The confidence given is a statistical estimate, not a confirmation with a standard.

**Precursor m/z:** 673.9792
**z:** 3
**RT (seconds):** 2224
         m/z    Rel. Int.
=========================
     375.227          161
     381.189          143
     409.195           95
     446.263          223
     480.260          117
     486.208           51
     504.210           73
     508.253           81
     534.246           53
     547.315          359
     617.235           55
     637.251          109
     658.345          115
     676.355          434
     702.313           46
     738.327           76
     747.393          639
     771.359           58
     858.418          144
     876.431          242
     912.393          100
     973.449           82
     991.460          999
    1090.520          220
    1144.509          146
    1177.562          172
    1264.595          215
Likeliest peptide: GFGFVTM[Oxidation]SSVDEAETAVEK [confident]
Modifications: oxidation on M7 | Molecular formula: C87H134N20O33S | Calculated monoisotopic mass: 2018.9143 Da | Precursor mass error: +0.7 ppm | Bond coverage: 12 of 18 | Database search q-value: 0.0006 | Stretches of unproven order: G1-F4, T6-M7, V17-K19
Matched peaks:
y3 375.227
b4 409.195
y4 446.263
a5 480.260
b5 508.253
y5 547.315
y6-H2O 658.345
y6 676.355
b7-H2O 738.327
y7 747.393
y8-H2O 858.418
y8 876.431
b9-H2O 912.393
y9-H2O 973.449
y9 991.460
y10 1090.520
b11 1144.509
y11 1177.562
y12 1264.595

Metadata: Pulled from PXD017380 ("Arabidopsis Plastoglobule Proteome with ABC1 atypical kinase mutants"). In terms of species, the sample is from Arabidopsis thaliana. The sample: strain: Col-0; time: 2.5 weeks growth; medium: soil, 16 hour photoperiod. The protease here was trypsin. MS/MS acquired on Q Exactive.